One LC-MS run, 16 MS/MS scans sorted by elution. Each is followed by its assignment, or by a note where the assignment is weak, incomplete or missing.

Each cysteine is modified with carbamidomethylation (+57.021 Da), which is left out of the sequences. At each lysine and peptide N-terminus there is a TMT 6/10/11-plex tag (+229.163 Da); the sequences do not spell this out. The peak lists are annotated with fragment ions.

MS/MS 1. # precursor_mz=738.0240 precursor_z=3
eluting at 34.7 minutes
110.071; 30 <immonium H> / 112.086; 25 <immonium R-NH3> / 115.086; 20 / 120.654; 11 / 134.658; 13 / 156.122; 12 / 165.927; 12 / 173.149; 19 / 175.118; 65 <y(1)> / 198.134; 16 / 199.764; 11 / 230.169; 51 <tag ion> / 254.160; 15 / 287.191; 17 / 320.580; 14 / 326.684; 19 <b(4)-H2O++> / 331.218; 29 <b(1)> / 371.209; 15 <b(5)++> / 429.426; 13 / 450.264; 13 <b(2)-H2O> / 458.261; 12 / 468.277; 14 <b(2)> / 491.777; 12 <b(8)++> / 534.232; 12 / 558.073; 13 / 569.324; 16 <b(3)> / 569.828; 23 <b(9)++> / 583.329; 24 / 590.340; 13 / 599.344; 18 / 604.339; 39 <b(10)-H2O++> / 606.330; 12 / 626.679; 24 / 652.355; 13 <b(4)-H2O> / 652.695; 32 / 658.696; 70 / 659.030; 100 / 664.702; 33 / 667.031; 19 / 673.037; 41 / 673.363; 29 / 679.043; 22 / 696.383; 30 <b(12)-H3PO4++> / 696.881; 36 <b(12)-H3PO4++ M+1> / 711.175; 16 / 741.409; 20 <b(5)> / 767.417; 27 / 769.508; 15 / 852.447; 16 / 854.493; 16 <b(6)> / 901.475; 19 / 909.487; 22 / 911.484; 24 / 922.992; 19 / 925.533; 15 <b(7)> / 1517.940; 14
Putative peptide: THTTALAGRSPS(ph)PAS(ph)GRR
Chance of being right: 40%
Alternatives: THTTALAGRS(ph)PSPAS(ph)GRR (35%); THTTALAGRS(ph)PS(ph)PASGRR (25%)
Too few site-determining ions to place the modification firmly.

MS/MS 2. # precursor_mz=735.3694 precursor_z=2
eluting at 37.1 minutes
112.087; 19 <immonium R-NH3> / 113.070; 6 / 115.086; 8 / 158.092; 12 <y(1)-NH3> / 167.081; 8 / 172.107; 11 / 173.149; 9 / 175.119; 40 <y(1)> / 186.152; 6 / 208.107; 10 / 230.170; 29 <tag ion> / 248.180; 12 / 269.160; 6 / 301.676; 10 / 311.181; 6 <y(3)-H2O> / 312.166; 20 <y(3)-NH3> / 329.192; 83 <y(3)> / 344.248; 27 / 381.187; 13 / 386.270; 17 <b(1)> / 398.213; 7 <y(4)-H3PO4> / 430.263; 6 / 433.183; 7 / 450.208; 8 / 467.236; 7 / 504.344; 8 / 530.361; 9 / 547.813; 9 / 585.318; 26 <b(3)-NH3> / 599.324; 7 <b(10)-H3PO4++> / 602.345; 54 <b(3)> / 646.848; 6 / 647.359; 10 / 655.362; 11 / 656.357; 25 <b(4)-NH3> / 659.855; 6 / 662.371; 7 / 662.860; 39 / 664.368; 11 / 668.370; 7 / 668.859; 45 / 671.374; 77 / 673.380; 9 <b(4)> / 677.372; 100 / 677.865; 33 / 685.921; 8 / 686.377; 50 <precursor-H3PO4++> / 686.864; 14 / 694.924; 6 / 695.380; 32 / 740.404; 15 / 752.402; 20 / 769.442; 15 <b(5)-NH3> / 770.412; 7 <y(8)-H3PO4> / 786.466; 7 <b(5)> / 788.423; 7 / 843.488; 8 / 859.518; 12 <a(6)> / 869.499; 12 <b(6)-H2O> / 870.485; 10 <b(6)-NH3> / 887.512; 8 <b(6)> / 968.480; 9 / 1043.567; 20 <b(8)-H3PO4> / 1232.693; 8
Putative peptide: RTDALTSS(ph)PGR
Chance of being right: 98%

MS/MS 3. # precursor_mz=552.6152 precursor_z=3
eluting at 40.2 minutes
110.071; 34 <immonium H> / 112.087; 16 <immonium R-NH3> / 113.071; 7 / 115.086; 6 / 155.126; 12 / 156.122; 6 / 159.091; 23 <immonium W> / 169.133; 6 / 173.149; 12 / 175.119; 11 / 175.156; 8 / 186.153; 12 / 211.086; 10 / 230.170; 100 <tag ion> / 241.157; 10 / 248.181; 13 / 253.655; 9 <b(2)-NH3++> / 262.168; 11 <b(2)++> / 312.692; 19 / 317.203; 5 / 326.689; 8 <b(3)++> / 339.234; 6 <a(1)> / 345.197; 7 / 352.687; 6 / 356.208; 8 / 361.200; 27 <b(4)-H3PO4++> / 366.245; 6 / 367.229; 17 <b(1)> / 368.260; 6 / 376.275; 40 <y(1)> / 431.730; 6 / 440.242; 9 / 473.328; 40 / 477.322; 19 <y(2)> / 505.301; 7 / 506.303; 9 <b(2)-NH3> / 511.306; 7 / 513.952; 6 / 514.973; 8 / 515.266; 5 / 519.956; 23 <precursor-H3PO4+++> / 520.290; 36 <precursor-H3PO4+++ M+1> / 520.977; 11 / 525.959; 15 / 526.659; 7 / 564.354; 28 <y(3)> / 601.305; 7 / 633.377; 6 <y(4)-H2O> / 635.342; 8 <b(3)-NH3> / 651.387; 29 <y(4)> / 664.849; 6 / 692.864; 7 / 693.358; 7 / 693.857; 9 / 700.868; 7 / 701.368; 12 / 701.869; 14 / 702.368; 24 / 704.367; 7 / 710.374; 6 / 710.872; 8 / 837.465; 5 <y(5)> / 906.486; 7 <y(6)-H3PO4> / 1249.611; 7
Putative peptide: HRES(ph)WSSTK
Chance of being right: 99%

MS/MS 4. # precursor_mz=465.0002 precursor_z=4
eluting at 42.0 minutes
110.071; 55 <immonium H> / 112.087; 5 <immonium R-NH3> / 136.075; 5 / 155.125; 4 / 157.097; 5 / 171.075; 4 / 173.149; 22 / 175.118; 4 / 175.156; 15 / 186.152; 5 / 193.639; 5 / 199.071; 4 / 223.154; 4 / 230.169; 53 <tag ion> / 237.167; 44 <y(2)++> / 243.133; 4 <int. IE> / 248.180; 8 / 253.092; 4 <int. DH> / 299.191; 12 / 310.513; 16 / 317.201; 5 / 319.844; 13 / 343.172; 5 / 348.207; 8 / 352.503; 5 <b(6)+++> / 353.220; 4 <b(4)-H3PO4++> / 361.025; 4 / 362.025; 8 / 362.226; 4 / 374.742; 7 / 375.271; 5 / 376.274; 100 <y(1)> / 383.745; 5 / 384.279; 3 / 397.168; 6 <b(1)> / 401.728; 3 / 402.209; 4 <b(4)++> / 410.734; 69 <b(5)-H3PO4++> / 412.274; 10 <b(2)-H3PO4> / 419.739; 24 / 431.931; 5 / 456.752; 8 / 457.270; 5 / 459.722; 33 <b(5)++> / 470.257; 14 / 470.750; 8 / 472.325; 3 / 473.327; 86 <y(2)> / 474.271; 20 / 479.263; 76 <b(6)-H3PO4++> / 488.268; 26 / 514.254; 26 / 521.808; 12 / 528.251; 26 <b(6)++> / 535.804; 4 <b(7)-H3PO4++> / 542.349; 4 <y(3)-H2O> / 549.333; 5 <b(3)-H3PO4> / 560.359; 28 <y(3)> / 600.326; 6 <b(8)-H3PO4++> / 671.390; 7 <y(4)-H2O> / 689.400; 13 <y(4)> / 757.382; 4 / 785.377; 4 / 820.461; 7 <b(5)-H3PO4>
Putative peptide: S(ph)IHRDHIESPK
Chance of being right: 99%

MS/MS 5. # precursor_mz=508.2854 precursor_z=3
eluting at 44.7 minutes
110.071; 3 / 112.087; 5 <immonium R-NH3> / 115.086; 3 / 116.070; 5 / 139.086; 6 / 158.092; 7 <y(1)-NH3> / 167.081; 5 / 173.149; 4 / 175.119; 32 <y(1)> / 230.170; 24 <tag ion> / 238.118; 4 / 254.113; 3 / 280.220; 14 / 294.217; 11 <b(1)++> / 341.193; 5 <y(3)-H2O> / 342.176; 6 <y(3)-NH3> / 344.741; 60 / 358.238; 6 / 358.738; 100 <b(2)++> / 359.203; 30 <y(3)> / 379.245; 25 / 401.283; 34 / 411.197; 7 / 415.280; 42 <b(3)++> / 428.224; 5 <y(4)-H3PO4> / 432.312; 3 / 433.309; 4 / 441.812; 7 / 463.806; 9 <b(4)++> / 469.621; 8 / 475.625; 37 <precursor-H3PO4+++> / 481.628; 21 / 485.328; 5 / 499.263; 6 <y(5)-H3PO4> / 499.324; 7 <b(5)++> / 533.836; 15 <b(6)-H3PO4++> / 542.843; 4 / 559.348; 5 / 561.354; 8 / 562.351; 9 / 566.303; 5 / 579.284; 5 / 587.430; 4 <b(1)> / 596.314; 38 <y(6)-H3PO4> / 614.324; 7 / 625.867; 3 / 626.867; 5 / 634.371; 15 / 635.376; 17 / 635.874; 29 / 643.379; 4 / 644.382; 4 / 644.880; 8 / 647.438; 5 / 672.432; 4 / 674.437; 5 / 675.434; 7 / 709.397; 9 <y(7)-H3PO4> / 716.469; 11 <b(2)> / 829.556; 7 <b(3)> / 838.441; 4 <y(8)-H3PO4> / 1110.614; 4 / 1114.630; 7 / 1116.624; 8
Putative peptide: KEIPAS(ph)PSR
Chance of being right: 99%

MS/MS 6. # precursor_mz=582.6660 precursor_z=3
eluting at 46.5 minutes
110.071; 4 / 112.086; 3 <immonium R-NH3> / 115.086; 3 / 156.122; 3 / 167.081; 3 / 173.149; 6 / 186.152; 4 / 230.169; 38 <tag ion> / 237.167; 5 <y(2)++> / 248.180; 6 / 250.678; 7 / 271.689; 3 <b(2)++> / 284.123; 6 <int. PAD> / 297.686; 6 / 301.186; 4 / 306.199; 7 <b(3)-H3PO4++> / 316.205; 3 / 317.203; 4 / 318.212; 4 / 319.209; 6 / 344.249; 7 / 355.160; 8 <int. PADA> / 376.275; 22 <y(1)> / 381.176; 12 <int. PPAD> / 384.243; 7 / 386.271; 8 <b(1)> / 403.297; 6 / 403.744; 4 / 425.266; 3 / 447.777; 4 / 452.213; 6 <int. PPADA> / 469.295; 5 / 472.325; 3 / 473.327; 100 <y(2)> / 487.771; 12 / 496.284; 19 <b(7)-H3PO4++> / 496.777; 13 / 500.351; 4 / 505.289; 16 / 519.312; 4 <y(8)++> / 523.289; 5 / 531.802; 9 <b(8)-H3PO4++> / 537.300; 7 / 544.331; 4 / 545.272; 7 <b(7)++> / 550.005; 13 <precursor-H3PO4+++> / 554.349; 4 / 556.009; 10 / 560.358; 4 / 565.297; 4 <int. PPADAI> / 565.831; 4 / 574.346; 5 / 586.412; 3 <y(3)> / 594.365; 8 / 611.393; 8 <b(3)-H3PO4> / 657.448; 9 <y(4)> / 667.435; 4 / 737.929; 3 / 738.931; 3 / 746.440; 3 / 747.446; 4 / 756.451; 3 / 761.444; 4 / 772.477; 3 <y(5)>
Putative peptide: RRS(ph)PPADAIPK
Chance of being right: 99%

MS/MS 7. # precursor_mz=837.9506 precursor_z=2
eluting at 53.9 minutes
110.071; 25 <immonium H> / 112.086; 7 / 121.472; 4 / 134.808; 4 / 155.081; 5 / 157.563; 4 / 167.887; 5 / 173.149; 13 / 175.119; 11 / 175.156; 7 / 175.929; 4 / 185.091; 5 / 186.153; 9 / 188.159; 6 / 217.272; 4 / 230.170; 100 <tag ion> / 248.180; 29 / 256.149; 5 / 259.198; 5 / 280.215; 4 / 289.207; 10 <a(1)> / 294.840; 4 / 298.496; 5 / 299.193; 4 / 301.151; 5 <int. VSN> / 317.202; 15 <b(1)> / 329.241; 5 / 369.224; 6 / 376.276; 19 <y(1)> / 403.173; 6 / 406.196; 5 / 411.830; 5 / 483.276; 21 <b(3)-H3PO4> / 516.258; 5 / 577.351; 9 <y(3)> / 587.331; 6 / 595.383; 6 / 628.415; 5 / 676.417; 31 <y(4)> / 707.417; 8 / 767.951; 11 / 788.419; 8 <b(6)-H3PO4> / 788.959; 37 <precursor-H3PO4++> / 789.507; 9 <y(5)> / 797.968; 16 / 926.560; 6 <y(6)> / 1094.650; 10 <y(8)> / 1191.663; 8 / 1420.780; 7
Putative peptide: SPS(ph)PAHIVSNK
Chance of being right: 95%

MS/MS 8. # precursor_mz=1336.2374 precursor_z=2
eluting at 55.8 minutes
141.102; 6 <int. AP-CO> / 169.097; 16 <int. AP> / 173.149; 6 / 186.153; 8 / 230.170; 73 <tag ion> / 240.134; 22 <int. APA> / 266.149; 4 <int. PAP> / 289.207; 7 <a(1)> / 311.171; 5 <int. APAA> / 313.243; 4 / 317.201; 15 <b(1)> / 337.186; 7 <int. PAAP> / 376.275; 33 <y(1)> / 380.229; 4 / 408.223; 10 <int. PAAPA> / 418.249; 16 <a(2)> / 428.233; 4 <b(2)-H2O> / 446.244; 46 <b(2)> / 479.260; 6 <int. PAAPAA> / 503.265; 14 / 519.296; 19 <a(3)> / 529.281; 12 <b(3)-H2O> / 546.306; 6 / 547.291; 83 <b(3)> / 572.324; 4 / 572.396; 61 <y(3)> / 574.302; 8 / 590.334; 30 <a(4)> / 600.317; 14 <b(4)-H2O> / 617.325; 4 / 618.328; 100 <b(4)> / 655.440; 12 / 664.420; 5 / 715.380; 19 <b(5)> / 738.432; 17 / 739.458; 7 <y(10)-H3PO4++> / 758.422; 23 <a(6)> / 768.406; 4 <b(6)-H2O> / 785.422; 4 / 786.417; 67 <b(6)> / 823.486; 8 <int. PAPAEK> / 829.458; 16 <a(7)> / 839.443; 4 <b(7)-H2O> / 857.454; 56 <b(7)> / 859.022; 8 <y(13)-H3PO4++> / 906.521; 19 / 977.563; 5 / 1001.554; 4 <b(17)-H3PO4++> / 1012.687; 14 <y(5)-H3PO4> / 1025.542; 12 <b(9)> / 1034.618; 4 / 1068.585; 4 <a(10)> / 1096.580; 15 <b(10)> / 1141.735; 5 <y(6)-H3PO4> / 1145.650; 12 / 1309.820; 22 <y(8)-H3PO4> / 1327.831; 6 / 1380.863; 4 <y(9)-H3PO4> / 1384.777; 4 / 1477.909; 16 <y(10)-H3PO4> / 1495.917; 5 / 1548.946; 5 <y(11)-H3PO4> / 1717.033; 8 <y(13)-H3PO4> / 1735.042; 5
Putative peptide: SETAPAAPAAPAPAEKT(ph)PVK
Chance of being right: 99%

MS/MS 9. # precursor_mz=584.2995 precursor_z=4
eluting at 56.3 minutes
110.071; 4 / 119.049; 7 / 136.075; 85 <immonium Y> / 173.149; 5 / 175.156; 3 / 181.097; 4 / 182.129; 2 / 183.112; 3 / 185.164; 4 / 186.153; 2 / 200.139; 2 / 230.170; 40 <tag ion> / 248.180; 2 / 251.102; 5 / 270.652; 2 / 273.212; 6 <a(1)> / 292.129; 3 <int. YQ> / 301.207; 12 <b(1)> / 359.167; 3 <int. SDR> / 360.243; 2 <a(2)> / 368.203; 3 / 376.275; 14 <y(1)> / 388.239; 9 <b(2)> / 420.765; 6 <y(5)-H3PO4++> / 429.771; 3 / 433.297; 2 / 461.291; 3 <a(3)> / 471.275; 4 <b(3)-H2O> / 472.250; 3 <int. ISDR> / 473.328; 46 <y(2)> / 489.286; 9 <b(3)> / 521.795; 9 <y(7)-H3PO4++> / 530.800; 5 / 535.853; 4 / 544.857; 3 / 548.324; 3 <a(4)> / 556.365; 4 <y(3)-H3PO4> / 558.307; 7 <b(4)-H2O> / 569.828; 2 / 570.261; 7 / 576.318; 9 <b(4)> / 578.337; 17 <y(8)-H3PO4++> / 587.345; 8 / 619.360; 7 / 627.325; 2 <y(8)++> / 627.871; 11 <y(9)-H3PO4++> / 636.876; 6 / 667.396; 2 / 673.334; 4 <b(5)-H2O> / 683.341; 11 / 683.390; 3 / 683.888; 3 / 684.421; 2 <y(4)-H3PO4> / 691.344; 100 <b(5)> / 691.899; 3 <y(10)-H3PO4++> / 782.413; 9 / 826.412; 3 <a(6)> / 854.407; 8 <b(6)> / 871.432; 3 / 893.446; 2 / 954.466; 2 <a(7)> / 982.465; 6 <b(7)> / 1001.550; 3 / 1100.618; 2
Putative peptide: ASTSDYQVISDRQT(ph)PK
Chance of being right: 85%
Alternatives: ASTSDYQVIS(ph)DRQTPK (15%)
Too few site-determining ions to place the modification firmly.

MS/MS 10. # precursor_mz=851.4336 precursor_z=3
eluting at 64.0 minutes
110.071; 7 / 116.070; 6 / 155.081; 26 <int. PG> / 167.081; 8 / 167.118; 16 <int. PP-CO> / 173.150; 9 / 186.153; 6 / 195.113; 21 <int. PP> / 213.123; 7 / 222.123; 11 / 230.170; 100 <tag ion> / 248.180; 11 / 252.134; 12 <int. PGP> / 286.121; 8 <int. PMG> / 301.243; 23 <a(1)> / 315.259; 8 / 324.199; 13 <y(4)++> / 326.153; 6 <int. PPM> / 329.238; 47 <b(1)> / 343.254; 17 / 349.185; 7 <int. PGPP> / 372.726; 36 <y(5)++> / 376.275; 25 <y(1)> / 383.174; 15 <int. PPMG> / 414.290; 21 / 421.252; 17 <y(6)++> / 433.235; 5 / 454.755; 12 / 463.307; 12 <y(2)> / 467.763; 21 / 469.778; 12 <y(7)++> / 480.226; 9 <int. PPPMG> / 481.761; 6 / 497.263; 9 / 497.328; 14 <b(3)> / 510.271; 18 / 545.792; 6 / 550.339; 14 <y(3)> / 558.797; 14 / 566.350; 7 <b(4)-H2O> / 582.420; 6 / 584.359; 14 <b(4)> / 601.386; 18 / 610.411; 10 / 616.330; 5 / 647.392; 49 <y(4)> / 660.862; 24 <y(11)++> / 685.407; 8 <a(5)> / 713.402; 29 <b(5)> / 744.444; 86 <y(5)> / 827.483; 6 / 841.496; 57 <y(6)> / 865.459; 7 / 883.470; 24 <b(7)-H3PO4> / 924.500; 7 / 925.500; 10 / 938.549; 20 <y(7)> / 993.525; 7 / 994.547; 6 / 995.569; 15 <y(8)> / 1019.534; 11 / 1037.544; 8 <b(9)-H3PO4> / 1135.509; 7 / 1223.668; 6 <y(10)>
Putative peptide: VPASETS(ph)PGPPPMGPPPPSSK
Chance of being right: 70%
Alternatives: VPASET(ph)SPGPPPMGPPPPSSK (30%)
Too few site-determining ions to place the modification firmly.

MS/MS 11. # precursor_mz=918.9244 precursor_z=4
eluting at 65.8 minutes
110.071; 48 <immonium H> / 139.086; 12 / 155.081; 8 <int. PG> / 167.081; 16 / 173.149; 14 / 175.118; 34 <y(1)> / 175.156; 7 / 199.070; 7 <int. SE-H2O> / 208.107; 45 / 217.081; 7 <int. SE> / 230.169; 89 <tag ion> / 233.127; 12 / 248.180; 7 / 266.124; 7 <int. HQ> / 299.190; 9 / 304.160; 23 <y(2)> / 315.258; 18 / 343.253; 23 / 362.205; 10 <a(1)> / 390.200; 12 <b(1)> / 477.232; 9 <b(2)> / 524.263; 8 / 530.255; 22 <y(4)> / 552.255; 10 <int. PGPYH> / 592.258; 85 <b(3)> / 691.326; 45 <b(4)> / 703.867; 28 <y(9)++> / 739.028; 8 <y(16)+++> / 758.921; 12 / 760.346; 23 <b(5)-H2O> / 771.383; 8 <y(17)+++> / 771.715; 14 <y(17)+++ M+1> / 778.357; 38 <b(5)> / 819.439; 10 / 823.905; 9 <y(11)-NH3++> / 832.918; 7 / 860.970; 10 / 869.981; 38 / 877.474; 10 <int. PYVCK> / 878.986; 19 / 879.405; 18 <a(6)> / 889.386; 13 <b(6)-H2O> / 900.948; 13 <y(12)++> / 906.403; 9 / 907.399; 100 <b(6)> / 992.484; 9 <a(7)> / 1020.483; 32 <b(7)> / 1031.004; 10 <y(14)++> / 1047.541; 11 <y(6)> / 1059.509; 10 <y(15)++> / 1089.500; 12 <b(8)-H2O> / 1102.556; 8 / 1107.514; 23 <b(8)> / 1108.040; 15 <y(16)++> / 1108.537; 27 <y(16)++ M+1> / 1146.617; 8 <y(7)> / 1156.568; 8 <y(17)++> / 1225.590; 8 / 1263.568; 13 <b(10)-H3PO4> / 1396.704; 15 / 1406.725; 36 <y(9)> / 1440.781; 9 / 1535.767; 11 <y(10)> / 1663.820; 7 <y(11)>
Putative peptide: CSDVSELSSS(ph)PPGPYHQEPYVCKPEER
Chance of being right: 80%
Alternatives: CSDVSELSS(ph)SPPGPYHQEPYVCKPEER (15%)
Too few site-determining ions to place the modification firmly.

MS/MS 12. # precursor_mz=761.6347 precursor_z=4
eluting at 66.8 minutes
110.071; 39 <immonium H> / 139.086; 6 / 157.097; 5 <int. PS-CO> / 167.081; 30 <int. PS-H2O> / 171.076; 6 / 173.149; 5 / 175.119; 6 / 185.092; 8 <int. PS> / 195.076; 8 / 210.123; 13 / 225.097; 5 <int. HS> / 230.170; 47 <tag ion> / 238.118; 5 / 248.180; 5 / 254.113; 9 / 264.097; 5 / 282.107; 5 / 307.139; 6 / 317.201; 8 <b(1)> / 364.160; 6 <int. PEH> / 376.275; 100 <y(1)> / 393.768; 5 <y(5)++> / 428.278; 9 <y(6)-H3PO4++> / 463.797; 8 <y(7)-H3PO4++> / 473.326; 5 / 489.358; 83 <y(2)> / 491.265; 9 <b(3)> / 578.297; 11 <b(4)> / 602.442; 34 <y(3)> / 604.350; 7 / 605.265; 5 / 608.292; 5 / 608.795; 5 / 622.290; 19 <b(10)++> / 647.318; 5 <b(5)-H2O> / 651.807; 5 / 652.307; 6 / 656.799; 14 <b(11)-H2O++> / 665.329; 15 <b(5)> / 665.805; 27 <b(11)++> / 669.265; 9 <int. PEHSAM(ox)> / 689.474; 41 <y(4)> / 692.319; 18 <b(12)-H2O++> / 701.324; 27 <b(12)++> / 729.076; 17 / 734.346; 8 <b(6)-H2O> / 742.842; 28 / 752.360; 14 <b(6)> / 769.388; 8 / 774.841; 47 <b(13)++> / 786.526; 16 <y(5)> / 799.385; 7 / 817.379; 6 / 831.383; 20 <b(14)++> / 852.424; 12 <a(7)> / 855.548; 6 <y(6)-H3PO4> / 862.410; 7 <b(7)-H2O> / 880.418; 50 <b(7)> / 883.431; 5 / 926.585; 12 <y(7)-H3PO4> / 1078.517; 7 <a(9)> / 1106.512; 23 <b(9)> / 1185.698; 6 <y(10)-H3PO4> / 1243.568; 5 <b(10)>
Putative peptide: SSSSSSQPEHSAM(ox)LVSTAAS(ph)PSLIK
Chance of being right: 99%

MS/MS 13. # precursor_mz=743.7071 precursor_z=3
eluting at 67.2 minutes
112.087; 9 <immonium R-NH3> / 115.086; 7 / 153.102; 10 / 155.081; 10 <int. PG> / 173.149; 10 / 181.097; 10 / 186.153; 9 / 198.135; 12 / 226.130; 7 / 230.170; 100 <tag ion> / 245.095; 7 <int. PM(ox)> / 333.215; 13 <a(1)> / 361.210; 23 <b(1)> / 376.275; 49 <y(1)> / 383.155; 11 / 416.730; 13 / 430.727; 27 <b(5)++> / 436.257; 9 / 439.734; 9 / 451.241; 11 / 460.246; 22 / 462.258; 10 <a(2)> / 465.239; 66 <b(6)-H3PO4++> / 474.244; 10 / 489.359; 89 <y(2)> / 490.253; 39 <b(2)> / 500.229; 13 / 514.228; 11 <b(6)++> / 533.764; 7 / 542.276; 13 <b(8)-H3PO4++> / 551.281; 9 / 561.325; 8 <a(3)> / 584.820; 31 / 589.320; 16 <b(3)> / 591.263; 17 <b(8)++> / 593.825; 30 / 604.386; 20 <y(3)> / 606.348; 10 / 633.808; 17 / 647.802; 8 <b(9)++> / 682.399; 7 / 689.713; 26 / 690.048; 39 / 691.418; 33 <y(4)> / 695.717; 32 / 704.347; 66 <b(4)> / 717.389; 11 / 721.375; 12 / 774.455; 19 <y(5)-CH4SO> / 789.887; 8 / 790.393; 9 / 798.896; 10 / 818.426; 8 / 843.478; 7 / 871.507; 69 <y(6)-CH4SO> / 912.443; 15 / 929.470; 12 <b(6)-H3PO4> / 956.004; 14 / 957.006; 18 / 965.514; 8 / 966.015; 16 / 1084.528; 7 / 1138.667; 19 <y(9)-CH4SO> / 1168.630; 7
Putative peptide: MEVDRS(ph)PGLPM(ox)SDLK
Chance of being right: 99%

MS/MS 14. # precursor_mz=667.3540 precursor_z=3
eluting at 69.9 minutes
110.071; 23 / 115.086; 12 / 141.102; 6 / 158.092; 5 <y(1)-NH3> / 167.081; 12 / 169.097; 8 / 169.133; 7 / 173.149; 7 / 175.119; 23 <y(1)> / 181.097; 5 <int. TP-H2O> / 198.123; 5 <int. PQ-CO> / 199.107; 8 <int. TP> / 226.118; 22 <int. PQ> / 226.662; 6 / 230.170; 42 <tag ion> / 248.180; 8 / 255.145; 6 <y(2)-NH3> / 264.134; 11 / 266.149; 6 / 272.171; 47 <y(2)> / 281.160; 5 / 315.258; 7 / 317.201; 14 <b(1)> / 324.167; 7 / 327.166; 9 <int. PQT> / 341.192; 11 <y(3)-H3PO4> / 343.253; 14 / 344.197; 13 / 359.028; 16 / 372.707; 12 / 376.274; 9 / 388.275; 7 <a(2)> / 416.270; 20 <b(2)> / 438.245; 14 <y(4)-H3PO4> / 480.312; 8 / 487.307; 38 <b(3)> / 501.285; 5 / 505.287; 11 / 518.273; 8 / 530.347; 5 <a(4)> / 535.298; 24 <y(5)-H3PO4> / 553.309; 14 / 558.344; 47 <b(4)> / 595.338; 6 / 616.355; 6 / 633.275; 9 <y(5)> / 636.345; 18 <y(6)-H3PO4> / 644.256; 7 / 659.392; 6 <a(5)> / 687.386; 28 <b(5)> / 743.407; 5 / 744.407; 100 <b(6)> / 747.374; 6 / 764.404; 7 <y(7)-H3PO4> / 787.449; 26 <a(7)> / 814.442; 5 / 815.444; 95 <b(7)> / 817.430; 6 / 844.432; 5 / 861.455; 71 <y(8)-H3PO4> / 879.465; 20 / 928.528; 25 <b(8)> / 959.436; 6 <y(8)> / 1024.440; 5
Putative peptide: SVAAEGALLPQTPPS(ph)PR
Chance of being right: 98%

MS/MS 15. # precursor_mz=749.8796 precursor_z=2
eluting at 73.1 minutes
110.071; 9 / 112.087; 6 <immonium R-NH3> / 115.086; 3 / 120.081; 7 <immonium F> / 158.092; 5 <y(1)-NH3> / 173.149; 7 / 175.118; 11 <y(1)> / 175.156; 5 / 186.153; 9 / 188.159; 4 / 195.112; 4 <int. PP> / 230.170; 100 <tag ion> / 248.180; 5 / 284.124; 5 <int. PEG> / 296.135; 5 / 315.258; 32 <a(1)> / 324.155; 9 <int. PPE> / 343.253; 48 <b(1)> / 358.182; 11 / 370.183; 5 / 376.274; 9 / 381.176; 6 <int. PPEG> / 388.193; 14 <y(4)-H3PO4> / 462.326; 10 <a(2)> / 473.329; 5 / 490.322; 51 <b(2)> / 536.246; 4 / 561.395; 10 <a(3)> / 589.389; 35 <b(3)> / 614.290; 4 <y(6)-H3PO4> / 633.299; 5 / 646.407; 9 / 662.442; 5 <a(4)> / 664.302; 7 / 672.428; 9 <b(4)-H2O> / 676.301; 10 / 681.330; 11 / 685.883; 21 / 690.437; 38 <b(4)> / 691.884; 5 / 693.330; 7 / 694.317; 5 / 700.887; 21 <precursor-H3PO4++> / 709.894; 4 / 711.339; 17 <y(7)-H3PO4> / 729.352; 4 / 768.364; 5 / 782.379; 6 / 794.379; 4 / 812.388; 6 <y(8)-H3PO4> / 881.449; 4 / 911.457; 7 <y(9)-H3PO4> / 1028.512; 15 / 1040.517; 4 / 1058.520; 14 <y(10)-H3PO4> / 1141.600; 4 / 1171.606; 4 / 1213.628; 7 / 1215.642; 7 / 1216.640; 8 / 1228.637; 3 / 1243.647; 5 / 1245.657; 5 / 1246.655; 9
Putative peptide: LFVTPPEGSS(ph)R
Chance of being right: 50%
Alternatives: LFVTPPEGS(ph)SR (50%)
Too few site-determining ions to place the modification firmly.

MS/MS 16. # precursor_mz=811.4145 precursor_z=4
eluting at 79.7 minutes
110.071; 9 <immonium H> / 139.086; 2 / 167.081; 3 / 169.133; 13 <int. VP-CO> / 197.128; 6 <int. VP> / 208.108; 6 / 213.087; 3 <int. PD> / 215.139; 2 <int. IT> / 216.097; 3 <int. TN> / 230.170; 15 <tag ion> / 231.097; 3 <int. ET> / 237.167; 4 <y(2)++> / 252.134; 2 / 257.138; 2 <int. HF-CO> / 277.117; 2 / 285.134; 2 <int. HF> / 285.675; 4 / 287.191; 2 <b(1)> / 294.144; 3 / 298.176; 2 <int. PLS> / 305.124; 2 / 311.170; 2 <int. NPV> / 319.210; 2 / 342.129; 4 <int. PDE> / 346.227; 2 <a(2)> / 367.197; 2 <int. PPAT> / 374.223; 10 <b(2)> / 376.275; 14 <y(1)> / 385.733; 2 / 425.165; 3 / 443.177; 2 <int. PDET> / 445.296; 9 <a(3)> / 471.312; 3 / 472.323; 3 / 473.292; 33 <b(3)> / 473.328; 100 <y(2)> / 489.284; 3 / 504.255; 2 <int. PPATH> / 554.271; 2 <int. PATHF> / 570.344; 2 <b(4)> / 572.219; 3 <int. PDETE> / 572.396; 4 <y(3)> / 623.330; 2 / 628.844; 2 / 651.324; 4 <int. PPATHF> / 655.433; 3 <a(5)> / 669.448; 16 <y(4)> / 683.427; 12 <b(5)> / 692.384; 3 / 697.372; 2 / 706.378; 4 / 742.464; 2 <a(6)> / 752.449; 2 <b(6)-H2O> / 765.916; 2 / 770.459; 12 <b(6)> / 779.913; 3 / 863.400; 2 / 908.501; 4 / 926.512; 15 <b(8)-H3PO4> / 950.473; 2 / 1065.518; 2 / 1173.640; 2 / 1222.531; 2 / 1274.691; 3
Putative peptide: GSVPLSSS(ph)PPATHFPDETEITNPVPK
Chance of being right: 60%
Alternatives: GSVPLSS(ph)SPPATHFPDETEITNPVPK (10%); GSVPLSSSPPATHFPDETEIT(ph)NPVPK (5%); GSVPLSSSPPATHFPDET(ph)EITNPVPK (5%)
Too few site-determining ions to place the modification firmly.

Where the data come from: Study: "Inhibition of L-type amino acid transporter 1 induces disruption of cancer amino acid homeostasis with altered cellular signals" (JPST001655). Material from Homo sapiens was analysed. Sample conditions: material: biliary tract cancer cells; strain: KKU-100; time: 15 min; extract: Fe(III)-IMAC phosphopeptide enrichment. Protein digestion was performed with trypsin. Instrument: Q Exactive.